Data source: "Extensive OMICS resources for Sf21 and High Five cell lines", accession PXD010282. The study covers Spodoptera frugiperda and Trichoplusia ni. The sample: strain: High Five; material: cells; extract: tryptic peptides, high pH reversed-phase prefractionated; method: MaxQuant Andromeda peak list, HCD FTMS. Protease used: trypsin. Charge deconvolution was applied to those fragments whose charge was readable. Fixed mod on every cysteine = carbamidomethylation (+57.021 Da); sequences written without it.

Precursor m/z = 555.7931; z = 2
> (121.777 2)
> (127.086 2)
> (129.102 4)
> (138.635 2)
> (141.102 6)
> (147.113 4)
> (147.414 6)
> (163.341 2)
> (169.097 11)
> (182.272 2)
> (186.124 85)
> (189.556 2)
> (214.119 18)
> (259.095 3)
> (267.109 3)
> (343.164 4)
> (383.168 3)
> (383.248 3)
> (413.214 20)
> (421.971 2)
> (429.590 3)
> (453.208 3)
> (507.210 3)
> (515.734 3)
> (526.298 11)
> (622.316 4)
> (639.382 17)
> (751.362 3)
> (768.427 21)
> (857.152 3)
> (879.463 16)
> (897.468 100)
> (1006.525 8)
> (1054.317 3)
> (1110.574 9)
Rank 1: NVEELLHEK, 99%
Modifications: none
Molecular formula: C48H79N13O17
Explained intensity: 81%
Bond coverage: 6 of 8
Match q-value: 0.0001
Precursor neutral mass: 1109.572 Da
Labelled peaks: y7+ 897.468 | a2+ 186.124 | y6+ 768.427 | y3+ 413.214 | b2+ 214.119 | y5+ 639.382 | y7-H2O+ 879.463 | y4+ 526.298 | precursor+ 1110.574 | y1-H2O+ 129.102 | b3+ 343.164 | y1+ 147.113 | int(HE) 267.109 | int(EE) 259.095